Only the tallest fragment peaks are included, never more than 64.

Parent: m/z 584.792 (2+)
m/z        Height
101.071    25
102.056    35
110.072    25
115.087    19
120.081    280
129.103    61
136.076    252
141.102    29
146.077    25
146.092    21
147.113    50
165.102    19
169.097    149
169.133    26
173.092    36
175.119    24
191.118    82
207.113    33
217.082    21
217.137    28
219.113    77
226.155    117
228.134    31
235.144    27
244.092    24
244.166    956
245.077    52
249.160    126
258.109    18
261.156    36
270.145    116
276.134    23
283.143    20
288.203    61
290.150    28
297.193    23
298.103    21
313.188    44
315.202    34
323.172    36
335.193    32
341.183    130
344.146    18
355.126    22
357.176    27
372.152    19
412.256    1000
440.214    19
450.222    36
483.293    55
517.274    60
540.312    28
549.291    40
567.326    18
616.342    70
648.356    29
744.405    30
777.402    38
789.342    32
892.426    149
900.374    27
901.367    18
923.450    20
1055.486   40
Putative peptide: LYDEVVDTSK
Certainty: 0.99
Alternative assignments: -
Modified residues: none
Molecular formula: C51H81N11O20
Theoretical neutral mass: 1167.5659 Da
Bond coverage: 8 of 9
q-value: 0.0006
Precursor neutral mass: 1167.569 Da
Residues the ladder does not order: T8-S9
Labelled peaks: imm. E = 102.06; y1-18 = 129.10; imm. Y = 136.08; y1 = 147.11; a2 = 249.16; y3 = 335.19; y4 = 450.22; y5 = 549.29; y6 = 648.36; y7 = 777.40; y8 = 892.43; y9 = 1055.49

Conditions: Digested with trypsin. Precursors were fragmented using HCD; instrument: Q Exactive.